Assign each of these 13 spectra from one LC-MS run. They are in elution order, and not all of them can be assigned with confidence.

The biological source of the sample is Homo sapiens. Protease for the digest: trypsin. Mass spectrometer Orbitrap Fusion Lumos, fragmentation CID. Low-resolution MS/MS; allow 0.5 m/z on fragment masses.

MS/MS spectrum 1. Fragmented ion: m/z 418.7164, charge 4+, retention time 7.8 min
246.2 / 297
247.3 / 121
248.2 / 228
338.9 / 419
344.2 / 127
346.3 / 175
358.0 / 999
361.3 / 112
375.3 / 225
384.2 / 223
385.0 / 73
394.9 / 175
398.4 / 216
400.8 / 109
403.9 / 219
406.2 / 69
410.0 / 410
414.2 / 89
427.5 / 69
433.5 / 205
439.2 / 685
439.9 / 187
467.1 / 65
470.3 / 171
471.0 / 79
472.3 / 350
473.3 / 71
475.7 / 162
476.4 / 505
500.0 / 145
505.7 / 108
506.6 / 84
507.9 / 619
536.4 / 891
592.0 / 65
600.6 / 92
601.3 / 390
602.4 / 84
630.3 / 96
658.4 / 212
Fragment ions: -
Likeliest peptide: no peptide assigned

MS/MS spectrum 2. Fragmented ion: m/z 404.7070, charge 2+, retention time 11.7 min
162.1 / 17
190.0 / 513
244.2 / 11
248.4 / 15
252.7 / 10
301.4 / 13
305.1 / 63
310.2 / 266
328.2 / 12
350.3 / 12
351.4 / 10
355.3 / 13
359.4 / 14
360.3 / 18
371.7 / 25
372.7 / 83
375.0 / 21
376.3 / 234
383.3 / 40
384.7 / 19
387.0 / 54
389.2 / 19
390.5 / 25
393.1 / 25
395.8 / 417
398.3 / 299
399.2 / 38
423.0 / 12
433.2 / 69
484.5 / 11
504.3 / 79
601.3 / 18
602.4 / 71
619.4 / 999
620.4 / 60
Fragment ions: -
Likeliest peptide: unassigned

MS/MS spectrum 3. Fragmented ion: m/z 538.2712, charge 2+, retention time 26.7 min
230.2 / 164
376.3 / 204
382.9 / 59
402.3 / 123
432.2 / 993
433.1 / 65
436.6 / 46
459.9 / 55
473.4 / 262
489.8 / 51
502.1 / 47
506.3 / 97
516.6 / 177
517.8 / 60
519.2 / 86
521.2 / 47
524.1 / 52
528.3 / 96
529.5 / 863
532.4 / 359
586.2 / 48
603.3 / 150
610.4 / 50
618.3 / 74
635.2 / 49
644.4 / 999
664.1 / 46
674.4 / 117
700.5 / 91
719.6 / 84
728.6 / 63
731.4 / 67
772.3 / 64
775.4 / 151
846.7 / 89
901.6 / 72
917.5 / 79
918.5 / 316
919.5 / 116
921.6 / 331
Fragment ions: 432.2 = b2, 433.1 = b2 isotope, 473.4 = y3-NH3, 586.2 = b4, 644.4 = y5, 901.6 = b6
Likeliest peptide: (tmt)-SDPGWER
How sure: about even

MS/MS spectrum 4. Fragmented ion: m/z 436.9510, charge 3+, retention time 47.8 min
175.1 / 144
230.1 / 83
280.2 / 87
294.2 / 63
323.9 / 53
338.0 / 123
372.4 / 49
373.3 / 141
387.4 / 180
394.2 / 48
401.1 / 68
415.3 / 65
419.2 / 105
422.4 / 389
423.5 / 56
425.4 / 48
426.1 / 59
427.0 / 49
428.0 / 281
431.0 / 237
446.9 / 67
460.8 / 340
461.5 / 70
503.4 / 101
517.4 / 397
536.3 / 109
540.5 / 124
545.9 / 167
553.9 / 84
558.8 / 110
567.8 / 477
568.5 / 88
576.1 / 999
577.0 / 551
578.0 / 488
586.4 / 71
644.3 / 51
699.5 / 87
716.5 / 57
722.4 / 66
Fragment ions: 175.1 = y1, 294.2 = b1++, 338.0 = b2++, 387.4 = b3++, 431.0 = prec-H2O+++, 460.8 = b4++, 517.4 = b5++, 536.3 = y4, 558.8 = b6-H2O++, 567.8 = b6++, 722.4 = y6
Likeliest peptide: (tmt)-K(tmt)SVFITR
How sure: highly likely

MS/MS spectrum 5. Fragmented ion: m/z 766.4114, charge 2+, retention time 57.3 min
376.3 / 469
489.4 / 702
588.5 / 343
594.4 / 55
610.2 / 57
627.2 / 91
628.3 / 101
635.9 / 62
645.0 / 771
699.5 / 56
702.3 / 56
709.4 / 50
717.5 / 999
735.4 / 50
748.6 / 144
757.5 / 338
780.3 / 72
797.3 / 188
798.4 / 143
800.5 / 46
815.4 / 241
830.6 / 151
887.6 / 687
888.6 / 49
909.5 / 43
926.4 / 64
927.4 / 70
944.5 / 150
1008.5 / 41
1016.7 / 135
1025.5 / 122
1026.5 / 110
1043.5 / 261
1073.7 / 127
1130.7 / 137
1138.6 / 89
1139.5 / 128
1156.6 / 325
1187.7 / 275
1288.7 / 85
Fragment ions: -
Likeliest peptide: unassigned

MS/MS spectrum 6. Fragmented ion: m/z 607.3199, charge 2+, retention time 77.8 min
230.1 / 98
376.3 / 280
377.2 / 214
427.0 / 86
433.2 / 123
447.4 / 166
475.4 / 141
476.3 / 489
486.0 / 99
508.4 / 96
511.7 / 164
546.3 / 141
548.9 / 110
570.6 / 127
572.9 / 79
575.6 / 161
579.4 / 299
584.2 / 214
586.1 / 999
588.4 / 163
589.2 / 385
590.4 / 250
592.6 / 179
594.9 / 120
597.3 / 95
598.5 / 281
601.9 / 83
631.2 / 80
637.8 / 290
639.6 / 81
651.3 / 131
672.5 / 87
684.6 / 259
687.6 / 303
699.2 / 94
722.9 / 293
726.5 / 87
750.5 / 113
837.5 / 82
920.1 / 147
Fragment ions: -
Likeliest peptide: no peptide assigned

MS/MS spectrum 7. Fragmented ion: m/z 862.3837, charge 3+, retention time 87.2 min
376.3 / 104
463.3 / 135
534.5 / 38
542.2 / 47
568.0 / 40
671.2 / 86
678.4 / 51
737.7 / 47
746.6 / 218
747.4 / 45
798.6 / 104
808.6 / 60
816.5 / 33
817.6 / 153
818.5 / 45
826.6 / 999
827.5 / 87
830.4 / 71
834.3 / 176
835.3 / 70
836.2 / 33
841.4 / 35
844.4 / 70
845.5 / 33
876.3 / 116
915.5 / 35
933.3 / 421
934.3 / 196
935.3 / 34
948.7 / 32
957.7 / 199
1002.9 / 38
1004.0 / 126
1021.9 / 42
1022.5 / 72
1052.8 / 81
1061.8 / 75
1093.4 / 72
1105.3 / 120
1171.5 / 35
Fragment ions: -
Likeliest peptide: unidentified

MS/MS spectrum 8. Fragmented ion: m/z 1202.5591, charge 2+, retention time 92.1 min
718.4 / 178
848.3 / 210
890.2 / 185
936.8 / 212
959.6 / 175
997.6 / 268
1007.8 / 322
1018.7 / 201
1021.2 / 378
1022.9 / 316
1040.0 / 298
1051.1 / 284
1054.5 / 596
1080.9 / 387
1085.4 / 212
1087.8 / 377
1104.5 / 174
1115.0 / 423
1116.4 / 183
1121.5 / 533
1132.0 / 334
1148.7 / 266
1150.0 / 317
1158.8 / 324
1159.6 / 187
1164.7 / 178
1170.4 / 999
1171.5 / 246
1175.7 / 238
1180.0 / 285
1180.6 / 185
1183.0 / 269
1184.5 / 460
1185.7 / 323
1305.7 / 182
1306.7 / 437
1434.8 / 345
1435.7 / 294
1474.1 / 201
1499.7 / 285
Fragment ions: -
Likeliest peptide: no confident match

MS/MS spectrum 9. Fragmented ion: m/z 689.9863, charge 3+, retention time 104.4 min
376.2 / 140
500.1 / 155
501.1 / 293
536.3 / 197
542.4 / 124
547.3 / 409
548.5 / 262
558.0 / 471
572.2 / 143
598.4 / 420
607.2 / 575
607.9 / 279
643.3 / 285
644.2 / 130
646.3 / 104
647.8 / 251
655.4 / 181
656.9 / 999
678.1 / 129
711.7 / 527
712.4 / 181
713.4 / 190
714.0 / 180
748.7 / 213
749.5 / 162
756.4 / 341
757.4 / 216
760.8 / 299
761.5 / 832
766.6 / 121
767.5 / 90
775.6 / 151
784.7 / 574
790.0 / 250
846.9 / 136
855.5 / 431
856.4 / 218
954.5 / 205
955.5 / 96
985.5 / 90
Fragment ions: -
Likeliest peptide: no confident match

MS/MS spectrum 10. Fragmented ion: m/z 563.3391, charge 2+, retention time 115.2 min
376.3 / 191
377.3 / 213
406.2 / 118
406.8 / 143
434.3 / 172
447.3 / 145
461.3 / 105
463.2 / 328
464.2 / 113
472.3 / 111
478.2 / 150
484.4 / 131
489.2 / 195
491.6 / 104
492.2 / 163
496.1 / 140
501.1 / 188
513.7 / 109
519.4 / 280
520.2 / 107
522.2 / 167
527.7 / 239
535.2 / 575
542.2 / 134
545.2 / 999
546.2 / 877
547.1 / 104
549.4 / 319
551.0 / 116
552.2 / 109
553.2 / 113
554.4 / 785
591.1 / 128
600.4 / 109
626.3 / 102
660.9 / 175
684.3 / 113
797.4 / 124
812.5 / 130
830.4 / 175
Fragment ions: -
Likeliest peptide: unassigned

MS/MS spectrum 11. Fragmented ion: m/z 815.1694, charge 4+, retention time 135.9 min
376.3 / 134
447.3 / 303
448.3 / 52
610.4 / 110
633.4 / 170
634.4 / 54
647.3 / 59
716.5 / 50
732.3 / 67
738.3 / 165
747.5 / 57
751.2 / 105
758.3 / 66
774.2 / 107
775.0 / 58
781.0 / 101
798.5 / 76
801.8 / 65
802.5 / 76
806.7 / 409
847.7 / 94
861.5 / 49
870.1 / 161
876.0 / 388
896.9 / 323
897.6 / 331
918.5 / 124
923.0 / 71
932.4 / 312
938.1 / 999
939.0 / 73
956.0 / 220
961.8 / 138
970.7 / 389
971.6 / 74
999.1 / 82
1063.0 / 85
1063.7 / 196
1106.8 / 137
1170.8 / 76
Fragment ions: -
Likeliest peptide: no confident match

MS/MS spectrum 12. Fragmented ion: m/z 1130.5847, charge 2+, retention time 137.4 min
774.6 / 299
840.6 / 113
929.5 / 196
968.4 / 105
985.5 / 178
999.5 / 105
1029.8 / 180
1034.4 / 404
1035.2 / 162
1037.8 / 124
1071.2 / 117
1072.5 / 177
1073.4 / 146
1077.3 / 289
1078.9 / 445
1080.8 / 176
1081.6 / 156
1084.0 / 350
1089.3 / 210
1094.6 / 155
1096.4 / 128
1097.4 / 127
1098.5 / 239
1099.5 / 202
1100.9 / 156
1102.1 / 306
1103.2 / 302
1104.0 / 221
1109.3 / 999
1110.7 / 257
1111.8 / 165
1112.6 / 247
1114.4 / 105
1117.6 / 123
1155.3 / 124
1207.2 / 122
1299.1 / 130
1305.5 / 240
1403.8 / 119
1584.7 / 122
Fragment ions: -
Likeliest peptide: unassigned

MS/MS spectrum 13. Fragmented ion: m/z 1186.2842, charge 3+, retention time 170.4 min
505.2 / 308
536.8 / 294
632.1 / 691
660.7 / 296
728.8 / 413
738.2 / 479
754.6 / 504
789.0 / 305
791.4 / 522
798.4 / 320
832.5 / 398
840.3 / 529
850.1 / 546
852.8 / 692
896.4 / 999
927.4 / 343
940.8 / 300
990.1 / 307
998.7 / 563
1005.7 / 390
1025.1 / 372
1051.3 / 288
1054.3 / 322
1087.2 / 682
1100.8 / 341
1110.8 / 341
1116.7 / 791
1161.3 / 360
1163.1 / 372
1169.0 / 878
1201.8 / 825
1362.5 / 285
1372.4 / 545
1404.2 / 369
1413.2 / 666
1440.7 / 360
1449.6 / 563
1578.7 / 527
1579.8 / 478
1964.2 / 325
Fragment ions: -
Likeliest peptide: no reliable match